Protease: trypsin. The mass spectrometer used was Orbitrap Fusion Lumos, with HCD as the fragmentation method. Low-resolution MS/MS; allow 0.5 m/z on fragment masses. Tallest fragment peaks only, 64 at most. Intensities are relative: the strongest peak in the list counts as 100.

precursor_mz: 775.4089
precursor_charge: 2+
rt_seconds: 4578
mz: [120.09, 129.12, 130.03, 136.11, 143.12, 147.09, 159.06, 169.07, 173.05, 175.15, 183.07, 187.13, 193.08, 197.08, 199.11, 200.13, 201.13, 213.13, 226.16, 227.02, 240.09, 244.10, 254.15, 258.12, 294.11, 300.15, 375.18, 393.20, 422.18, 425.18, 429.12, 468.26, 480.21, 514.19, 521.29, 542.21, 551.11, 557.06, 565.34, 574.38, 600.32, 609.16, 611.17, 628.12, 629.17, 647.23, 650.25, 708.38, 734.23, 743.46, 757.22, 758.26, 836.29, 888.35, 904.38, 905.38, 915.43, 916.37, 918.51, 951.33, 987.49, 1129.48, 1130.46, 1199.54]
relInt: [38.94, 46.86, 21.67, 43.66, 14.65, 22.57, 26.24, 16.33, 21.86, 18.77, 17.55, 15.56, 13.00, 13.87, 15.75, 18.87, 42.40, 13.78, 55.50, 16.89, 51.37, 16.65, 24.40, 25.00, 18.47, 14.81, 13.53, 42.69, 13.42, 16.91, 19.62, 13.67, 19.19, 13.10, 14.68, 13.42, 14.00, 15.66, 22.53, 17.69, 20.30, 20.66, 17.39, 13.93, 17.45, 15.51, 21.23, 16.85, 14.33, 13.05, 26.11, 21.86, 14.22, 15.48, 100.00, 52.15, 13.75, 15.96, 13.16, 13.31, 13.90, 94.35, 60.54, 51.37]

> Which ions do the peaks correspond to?
y1+ (147.09), y2+ (294.11), y3+ (480.21), y4+ (609.16), y5+ (708.38), y7+ (904.38), y9+ (1129.48), y9++ (565.34), b2+ (201.13), b3+ (258.12), b7+ (743.46), y1-H2O+ (129.12), b2-H2O+ (183.07), b3-H2O+ (240.09), b6-H2O+ (628.12), b6-NH3+ (629.17), a2+ (173.05), a4+ (393.20), immonium F (120.09), immonium Y (136.11), immonium W (159.06), y7+ 13C (905.38), y9+ 13C (1130.46)

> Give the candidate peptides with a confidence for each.
VTGYPQPVVEWFK
P(correct): 99%
Competing matches: -

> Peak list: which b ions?
b2, b3 and b7.

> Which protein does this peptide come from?
non-specific serine/threonine protein kinase (A0A913YCT5), residues 5709 to 5721.

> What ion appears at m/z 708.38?
m/z 708.38 is assigned as y5+, that is, the last 5 residues (VEWFK), charge 1+.

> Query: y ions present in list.
y1, y2, y3, y4, y5, y7 and y9.